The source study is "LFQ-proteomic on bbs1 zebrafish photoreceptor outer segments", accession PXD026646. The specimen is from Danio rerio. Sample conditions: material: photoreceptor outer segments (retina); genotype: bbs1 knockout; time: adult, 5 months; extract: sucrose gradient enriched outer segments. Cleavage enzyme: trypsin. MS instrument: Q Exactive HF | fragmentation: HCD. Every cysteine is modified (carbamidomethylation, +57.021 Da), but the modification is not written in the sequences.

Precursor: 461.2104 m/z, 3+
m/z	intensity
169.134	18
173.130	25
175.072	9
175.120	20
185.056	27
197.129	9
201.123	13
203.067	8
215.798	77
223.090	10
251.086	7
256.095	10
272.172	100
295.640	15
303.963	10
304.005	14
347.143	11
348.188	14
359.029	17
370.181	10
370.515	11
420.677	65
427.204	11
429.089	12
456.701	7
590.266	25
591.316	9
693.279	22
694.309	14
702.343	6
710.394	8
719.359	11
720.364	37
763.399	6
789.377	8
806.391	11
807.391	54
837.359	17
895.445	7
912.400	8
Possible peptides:
#1 DSAPVVECHDPR [fairly confident, 90%]
Modified residues: only the fixed ones; Formula: C56H88N18O21S; Calculated monoisotopic mass: 1380.6092 Da; Explained intensity: 27%; Backbone bonds with an ion: 5 of 11; Species: Danio rerio; Observed mass: 1380.609 Da
Peak identities:
175.07	a2
175.12	y1
185.06	b2-H2O
203.07	b2
256.10	b3-H2O
272.17	y2
370.18	y9+++
370.52	y9+++ 13C
456.70	y7++
912.40	y7